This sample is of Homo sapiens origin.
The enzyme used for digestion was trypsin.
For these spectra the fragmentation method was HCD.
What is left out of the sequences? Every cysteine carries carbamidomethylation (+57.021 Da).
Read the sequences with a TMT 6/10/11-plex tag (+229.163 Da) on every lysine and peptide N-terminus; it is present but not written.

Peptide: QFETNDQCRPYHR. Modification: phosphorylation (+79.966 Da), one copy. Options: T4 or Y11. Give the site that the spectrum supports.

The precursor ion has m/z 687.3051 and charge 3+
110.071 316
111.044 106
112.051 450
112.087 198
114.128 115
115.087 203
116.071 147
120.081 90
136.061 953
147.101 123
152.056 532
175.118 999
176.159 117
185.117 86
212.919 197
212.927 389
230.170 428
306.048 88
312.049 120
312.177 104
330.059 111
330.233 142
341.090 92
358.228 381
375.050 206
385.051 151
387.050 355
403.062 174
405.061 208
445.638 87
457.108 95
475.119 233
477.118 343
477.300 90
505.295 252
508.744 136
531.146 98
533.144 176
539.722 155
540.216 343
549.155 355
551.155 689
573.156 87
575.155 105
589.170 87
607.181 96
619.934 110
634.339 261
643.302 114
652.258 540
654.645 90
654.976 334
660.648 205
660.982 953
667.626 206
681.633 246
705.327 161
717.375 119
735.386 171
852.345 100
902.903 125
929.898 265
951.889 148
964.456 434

Modification site Y11, peptide QFETNDQCRPY(+79.97)HR. Ion(s) y4 at 652.258, b4 at 735.386 and b6 at 964.456: match for Y11, no match for T4.

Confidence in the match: high, 99%
Fragment annotation: y1 at 175.118 | y4 at 652.258 | b6 at 964.456 | whole tag at 230.170 | b1 at 358.228 | y7-17^2 at 540.216 | imm H at 110.071 | b3 at 634.339 | b2 at 505.295 | precursor-17^3 at 681.633 | imm R-17 at 112.087 | b4 at 735.386 | a1 at 330.233 | b4-18 at 717.375 | y2 at 312.177 | imm F at 120.081 | precursor-98^3 at 654.645 | a2 at 477.300